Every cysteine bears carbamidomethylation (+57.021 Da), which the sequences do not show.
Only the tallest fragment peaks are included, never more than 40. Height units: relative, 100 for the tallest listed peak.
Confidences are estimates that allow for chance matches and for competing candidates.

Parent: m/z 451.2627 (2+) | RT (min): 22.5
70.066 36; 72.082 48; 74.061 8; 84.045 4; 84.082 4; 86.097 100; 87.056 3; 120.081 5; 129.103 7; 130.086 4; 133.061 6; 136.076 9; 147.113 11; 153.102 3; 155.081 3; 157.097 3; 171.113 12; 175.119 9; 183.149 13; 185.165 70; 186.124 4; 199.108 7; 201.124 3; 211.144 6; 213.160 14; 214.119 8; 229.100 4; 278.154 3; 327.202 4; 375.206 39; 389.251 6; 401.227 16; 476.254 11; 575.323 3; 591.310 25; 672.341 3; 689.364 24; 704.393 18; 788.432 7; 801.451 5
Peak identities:
ion	m/z
y1 +K	147.113
y2 +M	278.154
y3 +P	375.206
y4 +T	476.254
y5 +V	575.323
y6 +N	689.364
y7 +V	788.432
b2 +LV	213.160
b3 +N	327.202
y1-H2O	129.103
y1-NH3	130.086
y6-NH3	672.341
a2	185.165
internal-TP-CO	171.113
internal-VN-CO	186.124
internal-TP	199.108
internal-VT	201.124
internal-VN	214.119
internal-PM	229.100
imm(P)	70.066
imm(V)	72.082
imm(T)	74.061
imm(K-NH3)	84.082
imm(L/I)	86.097
imm(N)	87.056
Proposed sequence: LVNVTPMK
ID confidence: confident
Other possibilities: none found
Molecular formula: C40H72N10O11S
Monoisotopic mass: 900.5103 Da
Precursor error: +0.6 ppm
Bond coverage: 7 of 7
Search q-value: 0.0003
Protein: Phage tail protein (MXAN_4495, Q1D3V9)
Location: 110-117
Taxon: Myxococcus xanthus
Observed mass: 900.511 Da
Residues the ladder does not order: none

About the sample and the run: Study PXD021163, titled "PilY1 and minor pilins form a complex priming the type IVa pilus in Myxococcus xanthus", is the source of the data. The origin of the sample is Myxococcus xanthus DK 1622. Conditions of this sample: strain: DK1622 derivative. Proteins were proteolysed with trypsin. Data were collected on Q Exactive.